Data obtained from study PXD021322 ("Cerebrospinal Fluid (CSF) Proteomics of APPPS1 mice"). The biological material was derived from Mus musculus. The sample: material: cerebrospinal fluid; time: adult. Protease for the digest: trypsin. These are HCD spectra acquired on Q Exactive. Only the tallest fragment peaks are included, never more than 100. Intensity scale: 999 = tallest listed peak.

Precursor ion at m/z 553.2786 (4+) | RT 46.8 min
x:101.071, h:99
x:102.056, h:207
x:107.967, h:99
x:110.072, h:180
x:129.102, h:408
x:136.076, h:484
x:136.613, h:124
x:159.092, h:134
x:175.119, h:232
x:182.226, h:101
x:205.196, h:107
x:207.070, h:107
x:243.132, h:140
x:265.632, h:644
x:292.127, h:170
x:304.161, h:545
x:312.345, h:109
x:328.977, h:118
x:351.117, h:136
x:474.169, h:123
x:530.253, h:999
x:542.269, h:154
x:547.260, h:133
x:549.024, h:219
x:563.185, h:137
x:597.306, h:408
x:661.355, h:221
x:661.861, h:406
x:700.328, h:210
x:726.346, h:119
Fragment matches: 175.119 -> y1 +R; 304.161 -> y2 +E; 530.253 -> y4 +PE; 265.632 -> y4 2+; 597.306 -> b9 2+; 661.355 -> b10 2+ +K; 549.024 -> p-NH3 4+; 102.056 -> immonium E; 159.092 -> immonium W
ID: RLWPERPEEKTEEPEER, fairly high, 90%
Modifications: none
Calculated monoisotopic mass: 2209.0764 Da
Share of listed intensity explained: 50%
Bond coverage: 5 of 16
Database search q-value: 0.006
From protein: Adipocyte enhancer-binding protein 1 (Aebp1, Q640N1)
Protein's organism: Mus musculus
Residues the ladder does not order: R1-E9, T11-E13, P14-E15